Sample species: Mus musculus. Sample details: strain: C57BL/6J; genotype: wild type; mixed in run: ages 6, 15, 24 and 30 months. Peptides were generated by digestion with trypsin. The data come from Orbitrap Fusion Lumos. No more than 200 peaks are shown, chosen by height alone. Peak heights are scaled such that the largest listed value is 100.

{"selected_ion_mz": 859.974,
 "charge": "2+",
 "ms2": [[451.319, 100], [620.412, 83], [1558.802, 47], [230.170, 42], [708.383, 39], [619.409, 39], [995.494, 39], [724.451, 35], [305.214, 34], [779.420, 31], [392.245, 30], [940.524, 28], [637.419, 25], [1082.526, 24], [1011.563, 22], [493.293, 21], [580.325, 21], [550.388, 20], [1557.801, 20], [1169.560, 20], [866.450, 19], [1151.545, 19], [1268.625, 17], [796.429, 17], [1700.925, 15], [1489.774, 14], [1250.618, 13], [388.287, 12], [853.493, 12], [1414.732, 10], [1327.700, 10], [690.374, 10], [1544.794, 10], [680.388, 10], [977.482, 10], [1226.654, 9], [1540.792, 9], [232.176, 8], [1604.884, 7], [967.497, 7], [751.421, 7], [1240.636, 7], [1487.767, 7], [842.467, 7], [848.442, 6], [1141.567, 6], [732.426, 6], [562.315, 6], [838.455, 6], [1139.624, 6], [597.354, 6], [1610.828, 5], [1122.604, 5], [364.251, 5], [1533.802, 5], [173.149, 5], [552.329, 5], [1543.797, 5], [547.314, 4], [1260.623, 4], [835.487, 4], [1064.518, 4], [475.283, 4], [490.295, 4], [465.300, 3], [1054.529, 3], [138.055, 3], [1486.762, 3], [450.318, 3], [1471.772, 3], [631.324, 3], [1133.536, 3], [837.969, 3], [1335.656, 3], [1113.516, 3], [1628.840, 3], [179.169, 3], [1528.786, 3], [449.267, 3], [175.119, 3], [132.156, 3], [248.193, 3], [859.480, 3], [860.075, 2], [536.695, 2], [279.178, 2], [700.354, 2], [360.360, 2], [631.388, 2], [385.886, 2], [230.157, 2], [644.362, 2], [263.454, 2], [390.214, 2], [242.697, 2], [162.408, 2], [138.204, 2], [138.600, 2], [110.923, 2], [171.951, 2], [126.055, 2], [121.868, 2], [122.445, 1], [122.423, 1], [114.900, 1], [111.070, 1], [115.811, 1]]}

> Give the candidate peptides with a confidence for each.
[+304.2071]-STSQASESSVK[+304.2071] - secure, 99%

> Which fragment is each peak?
tag ion at 305.214, a1 at 364.251, b1 at 392.245, y1 at 451.319, a2 at 465.300, b2-H2O at 475.283, b2 at 493.293, y2 at 550.388, a3 at 552.329, b3-H2O at 562.315, b3 at 580.325, y3-H2O at 619.409, y3 at 637.419, a4 at 680.388, b4-H2O at 690.374, b4 at 708.383, y4 at 724.451, a5 at 751.421, b5 at 779.420, y5-H2O at 835.487, a6 at 838.455, b6-H2O at 848.442, y5 at 853.493, b6 at 866.450, y6 at 940.524, a7 at 967.497, b7-H2O at 977.482, b7 at 995.494, y7 at 1011.563, a8 at 1054.529, b8-H2O at 1064.518, b8 at 1082.526, y8-NH3 at 1122.604, y8 at 1139.624, a9 at 1141.567, b9-H2O at 1151.545, b9 at 1169.560, y9 at 1226.654, a10 at 1240.636, b10-H2O at 1250.618, b10 at 1268.625, y10 at 1327.700

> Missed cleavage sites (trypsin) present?
No.

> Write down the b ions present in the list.
b1, b2, b3, b4, b5, b6, b7, b8, b9 and b10.

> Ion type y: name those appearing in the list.
y1, y2, y3, y4, y5, y6, y7, y8, y9 and y10.